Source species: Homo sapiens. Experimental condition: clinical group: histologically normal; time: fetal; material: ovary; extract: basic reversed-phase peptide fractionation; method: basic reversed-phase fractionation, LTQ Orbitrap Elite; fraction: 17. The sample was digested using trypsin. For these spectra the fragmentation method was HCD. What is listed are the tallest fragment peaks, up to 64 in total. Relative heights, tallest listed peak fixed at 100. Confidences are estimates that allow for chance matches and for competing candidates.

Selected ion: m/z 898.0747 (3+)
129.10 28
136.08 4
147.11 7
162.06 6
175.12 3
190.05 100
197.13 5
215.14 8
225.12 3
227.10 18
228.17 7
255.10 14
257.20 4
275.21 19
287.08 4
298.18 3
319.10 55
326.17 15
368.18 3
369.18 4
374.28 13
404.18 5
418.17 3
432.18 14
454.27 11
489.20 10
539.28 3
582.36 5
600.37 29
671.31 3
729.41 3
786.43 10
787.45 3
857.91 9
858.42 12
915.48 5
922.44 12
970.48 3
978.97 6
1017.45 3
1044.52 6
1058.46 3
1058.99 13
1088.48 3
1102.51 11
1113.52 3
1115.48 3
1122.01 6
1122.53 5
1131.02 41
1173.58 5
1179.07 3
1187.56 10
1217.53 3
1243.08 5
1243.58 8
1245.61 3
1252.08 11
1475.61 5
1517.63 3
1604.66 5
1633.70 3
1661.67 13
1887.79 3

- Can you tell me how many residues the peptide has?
  The peptide has 24 residues.

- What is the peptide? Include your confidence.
  [+42.0106]-M[+15.9949]ELGSC[+57.0215]LEGGREAAEEEGEPEVKK (prob. 99%)

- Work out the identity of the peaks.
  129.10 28 y1-H2O
136.08 4 unknown
147.11 7 y1
162.06 6 a1
175.12 3 unknown
190.05 100 b1
197.13 5 unknown
215.14 8 unknown
225.12 3 unknown
227.10 18 EP internal
228.17 7 VK internal
255.10 14 b2-CH4SO
257.20 4 y2-H2O
275.21 19 y2
287.08 4 unknown
298.18 3 unknown
319.10 55 b2
326.17 15 PEV internal
368.18 3 b3-CH4SO
369.18 4 unknown
374.28 13 y3
404.18 5 a3
418.17 3 LGSC[+57.0215] internal
432.18 14 b3
454.27 11 PEVK internal
489.20 10 b4
539.28 3 unknown
582.36 5 y5-H2O
600.37 29 y5
671.31 3 unknown
729.41 3 y6
786.43 10 y7
787.45 3 unknown
857.91 9 y16 2+
858.42 12 y16 2+ M+1
915.48 5 y8
922.44 12 y17 2+
970.48 3 unknown
978.97 6 y18 2+
1017.45 3 unknown
1044.52 6 y9
1058.46 3 unknown
1058.99 13 y19 2+
1088.48 3 unknown
1102.51 11 y20 2+
1113.52 3 unknown
1115.48 3 unknown
1122.01 6 y21-H2O 2+
1122.53 5 unknown
1131.02 41 y21 2+
1173.58 5 unknown
1179.07 3 unknown
1187.56 10 y22 2+
1217.53 3 unknown
1243.08 5 y23-H2O 2+
1243.58 8 y23-NH3 2+
1245.61 3 unknown
1252.08 11 y23 2+
1475.61 5 unknown
1517.63 3 unknown
1604.66 5 unknown
1633.70 3 unknown
1661.67 13 unknown
1887.79 3 unknown

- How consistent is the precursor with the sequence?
  The mass error is +0.7 ppm, as the calculated m/z is 898.0741.

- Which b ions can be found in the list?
  b1, b2, b3 and b4.

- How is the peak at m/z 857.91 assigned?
  m/z: 857.91 | Ion: y16 2+ | Description: the last 16 residues (GGREAAEEEGEPEVKK), charge 2+

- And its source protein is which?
  Tyrosyl-DNA phosphodiesterase 2 (TDP2, O95551), residues 1 to 24.